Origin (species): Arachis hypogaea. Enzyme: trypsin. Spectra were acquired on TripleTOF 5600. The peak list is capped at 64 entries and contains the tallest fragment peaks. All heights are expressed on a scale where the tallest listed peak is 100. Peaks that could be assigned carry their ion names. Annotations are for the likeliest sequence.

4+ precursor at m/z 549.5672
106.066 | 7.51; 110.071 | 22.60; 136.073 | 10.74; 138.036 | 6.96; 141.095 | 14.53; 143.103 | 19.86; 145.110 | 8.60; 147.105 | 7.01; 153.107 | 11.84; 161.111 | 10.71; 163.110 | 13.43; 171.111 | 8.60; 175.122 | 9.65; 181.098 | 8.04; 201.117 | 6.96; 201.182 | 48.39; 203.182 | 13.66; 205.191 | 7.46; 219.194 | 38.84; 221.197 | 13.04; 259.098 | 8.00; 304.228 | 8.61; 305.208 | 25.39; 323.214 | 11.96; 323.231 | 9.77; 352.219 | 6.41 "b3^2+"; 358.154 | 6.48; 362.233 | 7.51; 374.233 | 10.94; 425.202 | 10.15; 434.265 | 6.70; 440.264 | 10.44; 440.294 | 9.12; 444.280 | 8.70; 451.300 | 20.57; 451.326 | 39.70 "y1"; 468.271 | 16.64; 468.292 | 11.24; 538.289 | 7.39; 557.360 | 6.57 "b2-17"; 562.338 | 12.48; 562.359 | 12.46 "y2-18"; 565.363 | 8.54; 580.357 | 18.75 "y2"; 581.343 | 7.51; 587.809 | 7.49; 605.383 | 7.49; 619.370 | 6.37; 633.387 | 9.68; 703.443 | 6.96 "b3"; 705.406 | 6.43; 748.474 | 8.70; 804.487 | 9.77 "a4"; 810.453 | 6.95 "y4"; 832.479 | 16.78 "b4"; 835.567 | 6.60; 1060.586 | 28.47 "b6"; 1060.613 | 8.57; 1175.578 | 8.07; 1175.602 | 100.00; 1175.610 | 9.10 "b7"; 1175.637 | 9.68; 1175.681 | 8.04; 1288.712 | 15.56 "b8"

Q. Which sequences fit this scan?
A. [+304.2054]-RLEELDDLPTEEK[+304.2054]
Probability correct: 99%

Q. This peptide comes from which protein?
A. fructose-bisphosphatase (Ahy_B03g063337, A0A444ZWW0), residues 139 to 151.

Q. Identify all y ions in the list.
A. y1, y2 and y4.

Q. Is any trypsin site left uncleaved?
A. 1 skipped, after R1.